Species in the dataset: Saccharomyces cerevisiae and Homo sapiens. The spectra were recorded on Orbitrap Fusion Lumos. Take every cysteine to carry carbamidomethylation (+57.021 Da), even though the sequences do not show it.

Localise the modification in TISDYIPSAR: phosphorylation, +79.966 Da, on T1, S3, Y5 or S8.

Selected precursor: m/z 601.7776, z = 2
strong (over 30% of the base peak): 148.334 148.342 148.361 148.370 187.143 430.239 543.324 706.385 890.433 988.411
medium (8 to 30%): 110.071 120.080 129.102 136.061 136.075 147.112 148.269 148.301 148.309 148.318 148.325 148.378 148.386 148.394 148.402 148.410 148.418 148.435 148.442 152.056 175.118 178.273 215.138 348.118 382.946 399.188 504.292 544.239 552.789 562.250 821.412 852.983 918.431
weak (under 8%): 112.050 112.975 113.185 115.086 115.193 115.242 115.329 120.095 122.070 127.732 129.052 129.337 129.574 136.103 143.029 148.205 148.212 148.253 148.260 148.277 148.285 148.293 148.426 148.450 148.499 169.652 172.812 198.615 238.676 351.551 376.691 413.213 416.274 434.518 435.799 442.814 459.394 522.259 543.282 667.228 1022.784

The ion evidence from b2 at 215.138 and y8 at 988.411 matches a modified S3 and not a modification on T1. The assignment to S3 agrees with y6 at 706.385 and y7 at 821.412, while the assignment to Y5 does not. Putting the modification on S3 matches y4 at 430.239, y5 at 543.324 and y6 at 706.385; putting it on S8 does not. The site turns out to be S3: TIS[+79.9663]DYIPSAR.

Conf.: 0.99
Annotated peaks:
immonium Y	136.075
y1	175.118
a2	187.143
b2	215.138
b4-H3PO4	399.188
y4-NH3	413.213
y4	430.239
y5	543.324
precursor-H3PO4++	552.789
b5-H3PO4	562.250
y6	706.385
y7	821.412
y8-H3PO4	890.433
y8	988.411